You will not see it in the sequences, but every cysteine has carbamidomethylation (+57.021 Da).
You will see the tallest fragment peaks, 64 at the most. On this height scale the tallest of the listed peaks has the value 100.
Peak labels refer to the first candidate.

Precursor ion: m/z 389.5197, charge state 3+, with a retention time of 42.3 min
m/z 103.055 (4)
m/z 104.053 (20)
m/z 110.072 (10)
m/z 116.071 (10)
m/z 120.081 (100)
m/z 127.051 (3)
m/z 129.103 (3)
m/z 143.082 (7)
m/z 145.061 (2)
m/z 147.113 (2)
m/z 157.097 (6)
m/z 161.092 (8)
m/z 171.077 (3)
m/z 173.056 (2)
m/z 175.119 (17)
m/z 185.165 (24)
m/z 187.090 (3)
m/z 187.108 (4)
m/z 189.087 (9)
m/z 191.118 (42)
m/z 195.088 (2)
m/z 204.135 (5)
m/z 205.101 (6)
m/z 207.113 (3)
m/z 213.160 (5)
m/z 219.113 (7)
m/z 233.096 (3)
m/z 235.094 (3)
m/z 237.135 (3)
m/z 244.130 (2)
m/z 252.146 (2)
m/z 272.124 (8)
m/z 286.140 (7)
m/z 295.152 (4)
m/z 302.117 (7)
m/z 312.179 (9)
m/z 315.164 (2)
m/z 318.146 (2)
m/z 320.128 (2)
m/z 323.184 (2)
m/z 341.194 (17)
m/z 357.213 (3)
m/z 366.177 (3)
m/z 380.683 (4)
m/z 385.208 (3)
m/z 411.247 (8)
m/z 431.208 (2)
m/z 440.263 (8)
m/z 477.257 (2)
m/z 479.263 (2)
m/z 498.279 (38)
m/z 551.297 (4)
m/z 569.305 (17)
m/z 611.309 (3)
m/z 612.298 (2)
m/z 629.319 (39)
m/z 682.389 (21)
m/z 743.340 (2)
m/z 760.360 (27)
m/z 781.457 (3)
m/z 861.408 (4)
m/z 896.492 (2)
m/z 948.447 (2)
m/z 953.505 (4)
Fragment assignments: y1 175.12, y2 312.18, y3 411.25, y4 498.28, y5 629.32, y5^2+ 315.16, y6 760.36, y6^2+ 380.68, y7 861.41, y7^2+ 431.21, y8 948.45, b2 219.11, y2-NH3 295.15, y5-H2O 611.31, y5-NH3 612.30, y6-NH3 743.34, a2 191.12, int(ST-CO) 161.09, int(ST-H2O) 171.08, int(SV) 187.11, int(ST) 189.09, int(TM-CO) 205.10, int(TM) 233.10, int(VH) 237.14, int(STM-H2O) 302.12, int(MSV) 318.15, int(STM) 320.13, imm(M) 104.05, imm(H) 110.07, imm(F) 120.08
Candidate: AFSTMMSVHR
ID confidence: almost certain, 99%
Modified residues: none | Calculated mass: 1165.5372 Da | From protein: ATP synthase peripheral stalk subunit OSCP, mitochondrial (ATP5PO, P48047) | Residues: 127-136 | Protein's organism: Homo sapiens | Observed mass: 1165.537 Da | Order taken from the database: A1-F2

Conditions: The origin of the sample is Homo sapiens. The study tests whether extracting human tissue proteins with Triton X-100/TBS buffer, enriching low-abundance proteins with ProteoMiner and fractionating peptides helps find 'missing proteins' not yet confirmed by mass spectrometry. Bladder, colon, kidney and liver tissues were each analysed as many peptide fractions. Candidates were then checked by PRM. The sample: material: kidney tissue; method: LC-MS/MS, Q Exactive HF. The experiment used HCD for fragmentation.